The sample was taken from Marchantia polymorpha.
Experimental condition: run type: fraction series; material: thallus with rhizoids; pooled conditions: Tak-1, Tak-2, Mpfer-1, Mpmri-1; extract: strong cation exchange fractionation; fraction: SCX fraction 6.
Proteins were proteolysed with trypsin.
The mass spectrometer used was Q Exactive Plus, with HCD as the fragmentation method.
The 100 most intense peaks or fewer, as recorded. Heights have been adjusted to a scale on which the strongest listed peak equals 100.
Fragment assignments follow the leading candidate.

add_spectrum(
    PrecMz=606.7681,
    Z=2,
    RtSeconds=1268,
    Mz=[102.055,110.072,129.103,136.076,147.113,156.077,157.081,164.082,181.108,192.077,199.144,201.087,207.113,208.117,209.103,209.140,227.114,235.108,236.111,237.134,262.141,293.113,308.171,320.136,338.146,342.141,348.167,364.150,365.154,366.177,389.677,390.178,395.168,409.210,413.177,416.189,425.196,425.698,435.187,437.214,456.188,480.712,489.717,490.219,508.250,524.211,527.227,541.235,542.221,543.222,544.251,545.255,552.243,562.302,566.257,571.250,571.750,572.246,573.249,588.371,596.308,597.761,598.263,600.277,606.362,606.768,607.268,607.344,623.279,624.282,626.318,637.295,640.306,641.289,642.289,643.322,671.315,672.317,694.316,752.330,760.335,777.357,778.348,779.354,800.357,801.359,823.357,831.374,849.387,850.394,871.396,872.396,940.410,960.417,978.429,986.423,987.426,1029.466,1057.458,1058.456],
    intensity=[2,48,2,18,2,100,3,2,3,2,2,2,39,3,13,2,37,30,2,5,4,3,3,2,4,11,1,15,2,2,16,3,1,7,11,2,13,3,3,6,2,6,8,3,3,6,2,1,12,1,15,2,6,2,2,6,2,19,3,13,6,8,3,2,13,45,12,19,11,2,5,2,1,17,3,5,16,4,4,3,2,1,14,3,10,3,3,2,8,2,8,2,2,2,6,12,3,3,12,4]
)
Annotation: [(156.077, "y(1)+ +H"), (227.114, "y(2)+ +A"), (342.141, "y(3)+ +N[Deamidated]"), (413.177, "y(4)+ +A"), (542.221, "y(5)+ +E"), (641.289, "y(6)+ +V"), (778.348, "y(7)+ +H"), (389.677, "y(7)++"), (849.387, "y(8)+ +A"), (425.196, "y(8)++"), (978.429, "y(9)+ +E"), (489.717, "y(9)++"), (571.250, "y(10)++ +Y"), (235.108, "b(2)+ +AY"), (364.150, "b(3)+ +E"), (435.187, "b(4)+ +A"), (572.246, "b(5)+ +H"), (671.315, "b(6)+ +V"), (800.357, "b(7)+ +E"), (871.396, "b(8)+ +A"), (986.423, "b(9)+ +N[Deamidated]"), (1057.458, "b(10)+ +A"), (209.103, "y(2)-H2O+"), (395.168, "y(4)-H2O+"), (524.211, "y(5)-H2O+"), (623.279, "y(6)-H2O+"), (760.335, "y(7)-H2O+"), (831.374, "y(8)-H2O+"), (416.189, "y(8)-H2O++"), (960.417, "y(9)-H2O+"), (480.712, "y(9)-H2O++"), (207.113, "a(2)+"), (544.251, "a(5)+"), (643.322, "a(6)+"), (1029.466, "a(10)+"), (597.761, "parent-H2O++"), (606.768, "parent++"), (201.087, "int(EA)"), (209.140, "int(HV-CO)"), (237.134, "int(HV)"), (293.113, "int(YE)"), (308.171, "int(AHV)"), (320.136, "int(EAH-H2O)"), (338.146, "int(EAH)"), (348.167, "int(HVE-H2O)"), (366.177, "int(HVE)"), (437.214, "int(EAHV)"), (102.055, "imm E"), (110.072, "imm H"), (136.076, "imm Y"), (157.081, "y(1)+ iso1"), (208.117, "a(2)+ iso1"), (236.111, "b(2)+ iso1"), (365.154, "b(3)+ iso1"), (390.178, "y(7)++ iso1"), (425.698, "y(8)++ iso1"), (490.219, "y(9)++ iso1"), (543.222, "y(5)+ iso1"), (545.255, "a(5)+ iso1"), (571.750, "y(10)++ iso1"), (573.249, "b(5)+ iso1"), (598.263, "parent-H2O++ iso1"), (607.268, "parent++ iso1"), (624.282, "y(6)-H2O+ iso1"), (642.289, "y(6)+ iso1"), (672.317, "b(6)+ iso1"), (779.354, "y(7)+ iso1"), (801.359, "b(7)+ iso1"), (850.394, "y(8)+ iso1"), (872.396, "b(8)+ iso1"), (987.426, "b(9)+ iso1"), (1058.456, "b(10)+ iso1")]
Shortlist: {"AYEAHVEAN[Deamidated]AH": "firm, 99%"}
Modifications: deamidation on N9
Formula: C52H73N15O19
Theoretical neutral mass: 1211.5207 Da
Explained intensity: 86%
Backbone bonds with an ion: 10 of 10
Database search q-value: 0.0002
Source protein: Glycine cleavage system H protein (AXG93_1356s1060, A0A176WRY6)
Species: Marchantia polymorpha